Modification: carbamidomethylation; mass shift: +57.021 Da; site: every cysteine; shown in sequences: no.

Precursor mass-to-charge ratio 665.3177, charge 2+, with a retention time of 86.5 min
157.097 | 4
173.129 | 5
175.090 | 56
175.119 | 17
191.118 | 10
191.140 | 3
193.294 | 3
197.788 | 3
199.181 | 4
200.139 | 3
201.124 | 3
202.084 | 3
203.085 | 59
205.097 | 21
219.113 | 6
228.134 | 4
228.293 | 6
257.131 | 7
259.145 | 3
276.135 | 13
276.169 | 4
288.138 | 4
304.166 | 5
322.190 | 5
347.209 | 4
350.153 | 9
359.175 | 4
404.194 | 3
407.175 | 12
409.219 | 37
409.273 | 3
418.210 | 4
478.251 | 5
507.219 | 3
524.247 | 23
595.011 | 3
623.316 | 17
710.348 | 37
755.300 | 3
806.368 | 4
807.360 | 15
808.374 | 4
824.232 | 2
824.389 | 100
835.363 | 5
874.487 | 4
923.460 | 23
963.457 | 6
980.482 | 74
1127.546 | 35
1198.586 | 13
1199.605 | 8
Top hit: MAFGVNSVDSFR
Confidence: confident
Modifications: none
Elemental formula: C58H88N16O18S
Theoretical neutral mass: 1328.6183 Da
Stretches of unproven order: none
Peak annotations: 824.389 is y7, 980.482 is y9, 203.085 is b2, 175.090 is a2, 409.219 is y3, 710.348 is y6, 1127.546 is y10, 923.460 is y8, 524.247 is y4, 205.097 is int. FG, 623.316 is y5, 175.119 is y1, 807.360 is y7-NH3, 276.135 is int. AFG, 1198.586 is y11, 407.175 is b4, 191.118 is int. AF-CO, 350.153 is b3, 219.113 is int. AF, 963.457 is y9-NH3, 304.166 is int. FGV, 322.190 is y2, 418.210 is int. FGVN, 157.097 is int. GV, 202.084 is int. NS, 507.219 is y4-NH3

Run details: The specimen is from Bombyx mori. Conditions of this sample: material: whole animal; time: egg, freshly laid (white); stage: egg. Digestion of the proteins employed trypsin. Setup: Orbitrap Exploris 480, HCD.